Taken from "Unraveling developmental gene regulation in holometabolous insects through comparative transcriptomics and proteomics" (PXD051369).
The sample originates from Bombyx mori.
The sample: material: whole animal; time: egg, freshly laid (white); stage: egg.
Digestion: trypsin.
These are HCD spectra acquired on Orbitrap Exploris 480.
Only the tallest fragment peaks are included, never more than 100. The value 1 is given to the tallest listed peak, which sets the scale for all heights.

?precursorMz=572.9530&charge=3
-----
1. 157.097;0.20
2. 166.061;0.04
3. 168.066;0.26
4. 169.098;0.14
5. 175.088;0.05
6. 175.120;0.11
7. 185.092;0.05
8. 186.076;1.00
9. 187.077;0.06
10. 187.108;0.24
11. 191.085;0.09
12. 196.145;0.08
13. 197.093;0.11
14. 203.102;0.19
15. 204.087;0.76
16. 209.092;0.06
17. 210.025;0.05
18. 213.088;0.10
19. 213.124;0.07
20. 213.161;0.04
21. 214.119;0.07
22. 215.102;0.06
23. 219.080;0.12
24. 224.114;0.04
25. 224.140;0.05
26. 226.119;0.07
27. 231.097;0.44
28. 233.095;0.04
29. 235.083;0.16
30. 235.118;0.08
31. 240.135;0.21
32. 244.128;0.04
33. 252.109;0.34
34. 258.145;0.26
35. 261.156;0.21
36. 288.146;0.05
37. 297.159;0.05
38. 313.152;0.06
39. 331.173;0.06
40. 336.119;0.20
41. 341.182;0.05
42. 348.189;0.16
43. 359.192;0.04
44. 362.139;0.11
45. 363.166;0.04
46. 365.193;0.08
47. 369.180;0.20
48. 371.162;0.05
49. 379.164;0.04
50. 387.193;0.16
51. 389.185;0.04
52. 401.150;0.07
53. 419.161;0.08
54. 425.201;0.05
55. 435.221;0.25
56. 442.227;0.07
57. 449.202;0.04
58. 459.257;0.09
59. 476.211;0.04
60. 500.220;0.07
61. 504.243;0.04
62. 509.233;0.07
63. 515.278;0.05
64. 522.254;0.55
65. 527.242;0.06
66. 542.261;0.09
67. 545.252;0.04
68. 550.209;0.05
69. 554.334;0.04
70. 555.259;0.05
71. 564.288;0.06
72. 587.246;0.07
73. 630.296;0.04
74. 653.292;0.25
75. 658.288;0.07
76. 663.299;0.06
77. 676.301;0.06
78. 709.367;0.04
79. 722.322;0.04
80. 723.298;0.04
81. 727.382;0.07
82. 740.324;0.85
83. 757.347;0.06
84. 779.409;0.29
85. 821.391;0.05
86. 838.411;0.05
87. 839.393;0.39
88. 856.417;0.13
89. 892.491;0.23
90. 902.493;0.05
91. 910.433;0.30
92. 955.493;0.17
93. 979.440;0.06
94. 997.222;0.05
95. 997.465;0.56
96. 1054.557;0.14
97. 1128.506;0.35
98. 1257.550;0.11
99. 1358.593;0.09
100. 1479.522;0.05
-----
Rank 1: [Acetyl]-TADGYIVVEGKHEEK
Match probability: 0.85
Alternative assignments: another sequence or form (prob. 0.15)
PTMs: acetylation on the N-terminus | Elemental formula: C75H117N19O27 | Monoisotopic mass: 1715.8366 Da | Mass error: +0.3 ppm | Intensity explained: 16% | Bond coverage: 8 of 14 | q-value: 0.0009 | Order taken from the database: T1-A2, D3-Y5, G10-K11, E13-K15
Peak assignments:
- a2, 187.108
- b2-H2O, 197.093
- y3++, 203.102
- b2, 215.102
- y2-H2O, 258.145
- y3-H2O, 387.193
- y4, 542.261
- b5, 550.209
- b6, 663.299
- y6-H2O, 709.367
- y6, 727.382
- y7-H2O, 838.411
- y7-NH3, 839.393
- y7, 856.417
- y8, 955.493
- y9, 1054.557